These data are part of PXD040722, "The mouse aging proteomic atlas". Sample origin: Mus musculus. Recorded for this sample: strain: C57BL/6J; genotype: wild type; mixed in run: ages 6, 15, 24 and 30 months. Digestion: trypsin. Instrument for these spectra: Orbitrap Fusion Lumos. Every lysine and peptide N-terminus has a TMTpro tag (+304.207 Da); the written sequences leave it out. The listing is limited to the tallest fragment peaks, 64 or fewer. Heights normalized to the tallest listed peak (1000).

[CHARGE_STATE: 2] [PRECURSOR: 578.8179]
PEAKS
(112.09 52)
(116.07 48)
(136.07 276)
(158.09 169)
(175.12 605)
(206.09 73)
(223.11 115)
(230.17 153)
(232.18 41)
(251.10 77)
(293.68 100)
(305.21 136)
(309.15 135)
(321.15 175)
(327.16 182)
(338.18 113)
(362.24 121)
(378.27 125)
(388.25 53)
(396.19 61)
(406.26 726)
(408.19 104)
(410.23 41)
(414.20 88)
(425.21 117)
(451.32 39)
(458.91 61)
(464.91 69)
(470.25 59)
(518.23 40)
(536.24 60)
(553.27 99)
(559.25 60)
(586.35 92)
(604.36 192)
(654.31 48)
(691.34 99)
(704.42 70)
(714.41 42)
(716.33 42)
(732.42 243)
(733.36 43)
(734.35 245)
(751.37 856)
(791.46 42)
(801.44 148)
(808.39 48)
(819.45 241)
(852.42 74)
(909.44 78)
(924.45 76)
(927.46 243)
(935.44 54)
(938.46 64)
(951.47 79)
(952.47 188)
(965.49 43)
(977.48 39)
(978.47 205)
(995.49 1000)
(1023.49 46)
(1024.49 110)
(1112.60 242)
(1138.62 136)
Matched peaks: y6 751.37; b1 406.26; y1 175.12; immonium Y 136.07; y6-NH3 734.35; b4 732.42; b5 819.45; b3 604.36; internal-PTQ 327.16; y2-NH3 321.15; y1-NH3 158.09; b5-H2O 801.44; whole tag 305.21; internal-PTQ-H2O 309.15; a1 378.27; y3 425.21; internal-SY-CO 223.11; y2 338.18; y3-NH3 408.19; y4 553.27; b3-H2O 586.35; internal-PTQS 414.20; internal-SY 251.10; a4 704.42; y4-NH3 536.24; immonium R-NH3 112.09; y5 654.31; b6-NH3 965.49; y6-H2O 733.36; b4-H2O 714.41; a5 791.46
Possible peptides:
- TPTQSYR, 0.99
Modified residues: only the fixed ones
Formula: C44[13C]7H82N12[15N]2O16
Monoisotopic mass: 1155.6209 Da
Mass error: +0.3 ppm
Bond coverage: 6 of 6
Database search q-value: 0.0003
Order not fixed by the main ion series: none